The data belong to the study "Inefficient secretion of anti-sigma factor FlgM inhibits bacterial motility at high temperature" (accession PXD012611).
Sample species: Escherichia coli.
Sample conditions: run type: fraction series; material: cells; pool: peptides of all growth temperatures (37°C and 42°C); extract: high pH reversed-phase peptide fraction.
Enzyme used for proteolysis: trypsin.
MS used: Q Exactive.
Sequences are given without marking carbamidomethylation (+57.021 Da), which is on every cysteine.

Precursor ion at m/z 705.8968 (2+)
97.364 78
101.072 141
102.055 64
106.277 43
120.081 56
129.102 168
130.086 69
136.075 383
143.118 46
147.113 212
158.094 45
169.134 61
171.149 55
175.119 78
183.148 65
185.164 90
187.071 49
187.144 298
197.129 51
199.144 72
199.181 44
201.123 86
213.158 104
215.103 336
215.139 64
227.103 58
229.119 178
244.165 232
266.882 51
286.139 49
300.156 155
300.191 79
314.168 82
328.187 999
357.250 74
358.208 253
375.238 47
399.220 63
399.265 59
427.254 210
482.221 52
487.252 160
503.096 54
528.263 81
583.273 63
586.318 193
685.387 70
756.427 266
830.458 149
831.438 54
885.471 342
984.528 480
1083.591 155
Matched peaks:
147.11  y_1 +K
244.17  y_2 +P
358.21  y_3 +N
487.25  y_4 +E
586.32  y_5 +V
685.39  y_6 +V
756.43  y_7 +A
885.47  y_8 +E
984.53  y_9 +V
215.10  b_2 +VD
328.19  b_3 +I
427.25  b_4 +V
129.10  y_1-H2O
130.09  y_1-NH3
300.19  a_3
171.15  internal VV-CO
185.16  internal IV-CO
199.14  internal VV
201.12  internal DI-CO
213.16  internal IV
229.12  internal DI
300.16  internal VEA
102.06  imm E
Interpretation: VDIVVEAVVENPK
Conf.: secure
Mods: none; Formula: C63H107N15O21; Calculated mass: 1409.7766 Da; Error: +1.7 ppm; From protein: Fatty acid oxidation complex subunit alpha (fadB, P21177); Protein positions: 393-405; Protein's organism: Escherichia coli; Stretches of unproven order: V1-D2